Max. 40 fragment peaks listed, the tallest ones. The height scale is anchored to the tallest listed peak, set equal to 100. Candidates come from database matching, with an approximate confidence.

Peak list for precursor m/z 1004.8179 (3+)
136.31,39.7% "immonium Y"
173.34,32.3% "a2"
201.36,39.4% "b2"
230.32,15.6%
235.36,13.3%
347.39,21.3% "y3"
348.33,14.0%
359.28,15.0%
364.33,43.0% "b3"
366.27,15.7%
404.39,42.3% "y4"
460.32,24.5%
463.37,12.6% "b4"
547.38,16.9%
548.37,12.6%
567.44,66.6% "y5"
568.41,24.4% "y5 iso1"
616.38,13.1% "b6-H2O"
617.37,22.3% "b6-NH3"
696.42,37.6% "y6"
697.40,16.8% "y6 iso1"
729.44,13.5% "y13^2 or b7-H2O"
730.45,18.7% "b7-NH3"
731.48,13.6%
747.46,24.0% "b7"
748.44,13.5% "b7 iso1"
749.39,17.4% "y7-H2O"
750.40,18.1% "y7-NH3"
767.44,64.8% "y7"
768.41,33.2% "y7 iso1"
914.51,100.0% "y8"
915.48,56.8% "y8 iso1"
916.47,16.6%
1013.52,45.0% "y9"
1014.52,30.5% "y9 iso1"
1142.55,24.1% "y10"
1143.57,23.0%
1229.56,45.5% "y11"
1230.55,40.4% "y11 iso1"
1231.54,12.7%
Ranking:
- SIYVGNLSYDVTQDDLSEVFAEYGTVK [firm]
Modifications: none
Formula: C135H202N30O48
Mass error: +1.0 ppm
Protein: RNA-binding region RNP-1 (Tery_4702, Q10VQ9)
Protein positions: 2-28
Protein's organism: Trichodesmium erythraeum
Order taken from the database: S1-I2, G5-L7, S8-L16, T25-K27

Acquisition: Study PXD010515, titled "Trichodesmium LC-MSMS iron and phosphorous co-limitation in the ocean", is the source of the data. Sample from Trichodesmium erythraeum IMS101. Sample details: strain: IMS101. Digestion of the proteins employed trypsin. Tandem mass spectra were obtained on Orbitrap Fusion. Expect fragment mass errors of up to 0.5 m/z.